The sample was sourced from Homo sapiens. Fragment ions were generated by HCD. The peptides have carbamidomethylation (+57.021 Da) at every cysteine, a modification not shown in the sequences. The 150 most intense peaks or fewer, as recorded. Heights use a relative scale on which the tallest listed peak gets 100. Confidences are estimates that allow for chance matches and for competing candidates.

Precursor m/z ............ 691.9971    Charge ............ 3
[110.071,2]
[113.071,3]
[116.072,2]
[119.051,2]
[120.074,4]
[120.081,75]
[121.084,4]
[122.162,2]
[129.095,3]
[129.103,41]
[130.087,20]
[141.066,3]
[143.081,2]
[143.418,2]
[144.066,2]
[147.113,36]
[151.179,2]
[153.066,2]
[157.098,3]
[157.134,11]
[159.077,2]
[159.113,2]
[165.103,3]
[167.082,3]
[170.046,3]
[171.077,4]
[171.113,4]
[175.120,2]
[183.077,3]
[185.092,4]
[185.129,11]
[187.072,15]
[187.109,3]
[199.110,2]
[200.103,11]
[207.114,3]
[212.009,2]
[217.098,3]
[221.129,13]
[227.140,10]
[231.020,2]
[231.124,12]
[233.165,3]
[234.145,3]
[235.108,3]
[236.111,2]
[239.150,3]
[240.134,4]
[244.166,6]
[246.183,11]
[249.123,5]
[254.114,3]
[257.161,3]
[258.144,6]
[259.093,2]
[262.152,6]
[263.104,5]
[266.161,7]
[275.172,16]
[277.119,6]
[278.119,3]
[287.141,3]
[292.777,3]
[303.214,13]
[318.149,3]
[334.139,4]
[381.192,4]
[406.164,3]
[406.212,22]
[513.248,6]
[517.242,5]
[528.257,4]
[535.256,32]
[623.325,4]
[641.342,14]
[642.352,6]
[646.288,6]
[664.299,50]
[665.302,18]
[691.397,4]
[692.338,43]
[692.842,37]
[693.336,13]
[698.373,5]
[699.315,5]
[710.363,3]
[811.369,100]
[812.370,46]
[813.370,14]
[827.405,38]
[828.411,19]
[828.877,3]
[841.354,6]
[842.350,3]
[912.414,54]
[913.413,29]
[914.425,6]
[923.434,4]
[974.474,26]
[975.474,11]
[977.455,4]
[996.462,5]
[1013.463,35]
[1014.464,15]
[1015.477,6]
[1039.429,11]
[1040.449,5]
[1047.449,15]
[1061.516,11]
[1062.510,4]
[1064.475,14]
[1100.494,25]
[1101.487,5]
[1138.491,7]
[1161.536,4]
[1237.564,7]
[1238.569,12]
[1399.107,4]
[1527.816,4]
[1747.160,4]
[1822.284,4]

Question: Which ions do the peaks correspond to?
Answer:
mz,ion
147.113,y(1)
275.172,y(2)
406.212,y(3)
535.256,y(4)
664.299,y(5)
811.369,y(6)
912.414,y(7)
1013.463,y(8)
1100.494,y(9)
266.161,b(2)
381.192,b(3)
528.257,b(4)
641.342,b(5)
827.405,b(7)
974.474,b(8)
1061.516,b(9)
129.103,y(1)-H2O
130.087,y(1)-NH3
257.161,y(2)-H2O
258.144,y(2)-NH3
517.242,y(4)-H2O
646.288,y(5)-H2O
623.325,b(5)-H2O
159.077,int GE-CO
171.113,int IG
187.072,int GE
207.114,int FS-CO
217.098,int FS-H2O
221.129,int TF-CO
235.108,int FS
249.123,int TF
259.093,int EE
263.104,int DF
277.119,int EF
334.139,int GEF
406.164,int FEE
513.248,int HDFI
110.071,immonium H
120.081,immonium F
121.084,immonium F M+1
665.302,y(5) M+1
812.370,y(6) M+1
813.370,y(6) M+2
828.411,b(7) M+1
913.413,y(7) M+1
914.425,y(7) M+2
975.474,b(8) M+1
1014.464,y(8) M+1
1062.510,b(9) M+1

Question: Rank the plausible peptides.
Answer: KHDFIGEFSTTFEEMQK
Assignment confidence: high
Runners-up: none found

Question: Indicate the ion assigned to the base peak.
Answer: m/z 811.369 corresponds to y(6), i.e. the last 6 residues (FEEMQK), charge 1+.